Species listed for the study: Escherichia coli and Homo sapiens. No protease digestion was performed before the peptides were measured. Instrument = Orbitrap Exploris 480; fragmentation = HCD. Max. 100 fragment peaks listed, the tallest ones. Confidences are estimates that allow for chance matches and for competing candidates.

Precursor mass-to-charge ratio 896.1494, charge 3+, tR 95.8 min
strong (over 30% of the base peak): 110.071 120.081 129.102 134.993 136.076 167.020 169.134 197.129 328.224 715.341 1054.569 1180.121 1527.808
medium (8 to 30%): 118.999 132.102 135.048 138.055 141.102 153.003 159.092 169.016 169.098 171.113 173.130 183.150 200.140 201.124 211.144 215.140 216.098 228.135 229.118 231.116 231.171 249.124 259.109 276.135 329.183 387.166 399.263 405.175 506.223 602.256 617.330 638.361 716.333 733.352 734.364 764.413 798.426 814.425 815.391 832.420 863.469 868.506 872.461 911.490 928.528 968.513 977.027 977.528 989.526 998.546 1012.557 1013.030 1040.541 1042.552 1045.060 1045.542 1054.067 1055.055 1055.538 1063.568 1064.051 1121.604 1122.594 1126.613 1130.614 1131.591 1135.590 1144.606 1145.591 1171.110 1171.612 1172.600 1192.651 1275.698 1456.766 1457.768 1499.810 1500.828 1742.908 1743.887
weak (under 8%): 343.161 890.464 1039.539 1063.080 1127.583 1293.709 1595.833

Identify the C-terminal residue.
Residue: leucine or isoleucine (L/I).

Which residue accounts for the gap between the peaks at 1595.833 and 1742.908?
The spacing of 147.075 matches phenylalanine (F), whose residue mass is 147.068.

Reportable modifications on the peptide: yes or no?
None to report.

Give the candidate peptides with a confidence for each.
EFQTNLVPYPRIHFPLATYAPVI
Conf.: secure, 99%

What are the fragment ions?
110.071 [Imm-H] | 120.081 [Imm-F] | 132.102 [y1+] | 136.076 [Imm-Y] | 141.102 [AP-CO internal] | 169.098 [AP internal] | 169.134 [VP-CO internal] | 183.150 [PL-CO internal] | 197.129 [VP internal] | 200.140 [NL-CO internal] | 211.144 [PL internal] | 216.098 [TN internal] | 228.135 [NL internal] | 231.171 [y2+] | 249.124 [a2+] | 259.109 [b2-H2O+] | 276.135 [FQ internal] | 328.224 [y3+] | 329.183 [TNL internal] | 387.166 [b3-H2O+] | 399.263 [y4+] | 405.175 [b3+] | 506.223 [b4+] | 602.256 [b5-H2O+] | 617.330 [PLATYA internal] | 715.341 [b6-H2O+] | 716.333 [b6-NH3+] | 733.352 [b6+] | 798.426 [b13++] | 814.425 [b7-H2O+] | 815.391 [b7-NH3+] | 832.420 [b7+] | 890.464 [prec-NH3+++] | 911.490 [b15-H2O++] | 968.513 [b16-NH3++] | 977.027 [b16++] | 977.528 [b16++ isotope] | 1012.557 [b17++] | 1054.067 [b18-H2O++] | 1054.569 [b18-NH3++] | 1063.080 [b18++] | 1135.590 [b19-H2O++] | 1144.606 [b19++] | 1171.110 [b20-H2O++] | 1171.612 [b20-NH3++] | 1180.121 [b20++] | 1595.833 [b13+] | 1742.908 [b14+]

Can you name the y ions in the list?
y1, y2, y3 and y4.

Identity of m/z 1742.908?
It is b14+ at m/z 1742.908: the first 14 residues (EFQTNLVPYPRIHF), charge 1+.